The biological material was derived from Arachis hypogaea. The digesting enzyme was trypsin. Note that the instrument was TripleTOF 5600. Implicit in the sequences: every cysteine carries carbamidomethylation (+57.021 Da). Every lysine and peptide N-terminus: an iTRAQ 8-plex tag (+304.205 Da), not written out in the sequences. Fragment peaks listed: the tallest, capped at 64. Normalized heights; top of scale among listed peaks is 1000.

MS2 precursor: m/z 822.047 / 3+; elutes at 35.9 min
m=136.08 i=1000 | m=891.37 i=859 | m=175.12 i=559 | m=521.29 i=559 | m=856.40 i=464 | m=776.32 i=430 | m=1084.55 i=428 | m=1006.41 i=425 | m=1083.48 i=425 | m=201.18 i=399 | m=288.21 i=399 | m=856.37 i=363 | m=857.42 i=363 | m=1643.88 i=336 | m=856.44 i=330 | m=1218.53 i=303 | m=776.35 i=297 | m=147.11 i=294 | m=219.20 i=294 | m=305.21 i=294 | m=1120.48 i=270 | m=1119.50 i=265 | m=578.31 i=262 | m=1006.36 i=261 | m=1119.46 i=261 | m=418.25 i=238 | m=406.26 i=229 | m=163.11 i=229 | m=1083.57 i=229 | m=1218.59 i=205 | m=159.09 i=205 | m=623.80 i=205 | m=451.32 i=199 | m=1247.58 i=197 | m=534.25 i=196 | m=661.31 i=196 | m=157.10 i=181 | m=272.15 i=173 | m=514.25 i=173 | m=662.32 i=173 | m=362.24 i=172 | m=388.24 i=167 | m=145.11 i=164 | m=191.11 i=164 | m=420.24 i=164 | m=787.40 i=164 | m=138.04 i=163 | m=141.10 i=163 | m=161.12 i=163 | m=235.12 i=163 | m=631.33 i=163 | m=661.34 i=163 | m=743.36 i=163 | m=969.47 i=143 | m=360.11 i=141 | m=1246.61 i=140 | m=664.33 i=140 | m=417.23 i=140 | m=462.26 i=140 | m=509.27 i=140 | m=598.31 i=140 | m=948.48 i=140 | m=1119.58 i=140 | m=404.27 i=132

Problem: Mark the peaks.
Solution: 175.12 (y1 +R), 288.21 (y2 +I), 661.31 (y5 +EDE), 776.35 (y6 +D), 891.37 (y7 +N(deam)), 1006.41 (y8 +D), 1119.50 (y9 +L), 1218.53 (y10 +V), 406.26 (b1 +T), 521.29 (b2 +N(deam)), 578.31 (b3 +G), 856.40 (b5 +YD), 969.47 (b6 +I), 1246.61 (b8 +NY), 514.25 (y4-H2O), 360.11 (int. N(deam)DE), 136.08 (imm(Y))

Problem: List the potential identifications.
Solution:
- TN(deam)GYDINYVLDN(deam)DEDEIR (99%)

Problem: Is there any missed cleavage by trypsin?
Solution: No site was missed.

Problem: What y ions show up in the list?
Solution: y1, y2, y5, y6, y7, y8, y9 and y10.

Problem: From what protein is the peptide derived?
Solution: Aldose 1-epimerase (Ahy_B10g105459, A0A444X861), residues 652 to 669; the same sequence is also encoded elsewhere (other genes: 1).